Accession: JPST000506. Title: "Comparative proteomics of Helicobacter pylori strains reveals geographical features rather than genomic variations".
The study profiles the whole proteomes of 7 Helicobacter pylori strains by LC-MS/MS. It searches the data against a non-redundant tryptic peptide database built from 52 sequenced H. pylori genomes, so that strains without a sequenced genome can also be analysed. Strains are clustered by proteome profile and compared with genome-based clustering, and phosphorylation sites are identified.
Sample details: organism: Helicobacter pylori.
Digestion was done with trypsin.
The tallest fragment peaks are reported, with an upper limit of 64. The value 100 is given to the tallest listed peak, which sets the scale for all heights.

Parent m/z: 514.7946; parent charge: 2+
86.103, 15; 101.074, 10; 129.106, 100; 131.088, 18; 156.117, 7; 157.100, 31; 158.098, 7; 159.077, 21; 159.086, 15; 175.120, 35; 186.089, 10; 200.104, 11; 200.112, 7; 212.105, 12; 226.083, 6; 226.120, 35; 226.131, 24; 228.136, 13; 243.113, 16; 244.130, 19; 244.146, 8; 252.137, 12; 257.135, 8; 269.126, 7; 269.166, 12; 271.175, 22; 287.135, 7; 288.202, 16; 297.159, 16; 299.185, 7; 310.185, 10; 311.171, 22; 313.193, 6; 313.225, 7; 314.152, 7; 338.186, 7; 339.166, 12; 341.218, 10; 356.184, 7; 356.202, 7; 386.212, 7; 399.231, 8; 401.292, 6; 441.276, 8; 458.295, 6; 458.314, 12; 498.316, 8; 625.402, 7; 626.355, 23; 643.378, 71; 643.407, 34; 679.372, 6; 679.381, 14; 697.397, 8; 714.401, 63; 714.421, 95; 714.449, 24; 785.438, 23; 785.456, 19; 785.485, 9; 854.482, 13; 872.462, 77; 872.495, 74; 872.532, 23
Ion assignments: 175.120 y1 | 226.120 b3-H2O | 228.136 internal GGI | 244.130 b3 | 271.175 y2-NH3 | 288.202 y2 | 297.159 b4-H2O | 341.218 internal GGII | 401.292 y3 | 441.276 y4-NH3 | 458.314 y4 | 626.355 y6-NH3 | 643.378 y6 | 697.397 y7-NH3 | 714.421 y7 | 785.456 y8 | 854.482 b10 | 872.495 y9
Call: GVSAAQGGIIR
Confidence in the match: 99%
Modifications: none | Chemical formula: C43H77N15O14 | Theoretical neutral mass: 1027.5774 Da | Precursor error: -2.7 ppm | Backbone bonds with an ion: 8 of 10 | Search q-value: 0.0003 | Source protein: Uridylate kinase (pyrH, P56106) | Protein's organism: Helicobacter pylori | Residues the ladder does not order: G1-V2, Q6-G7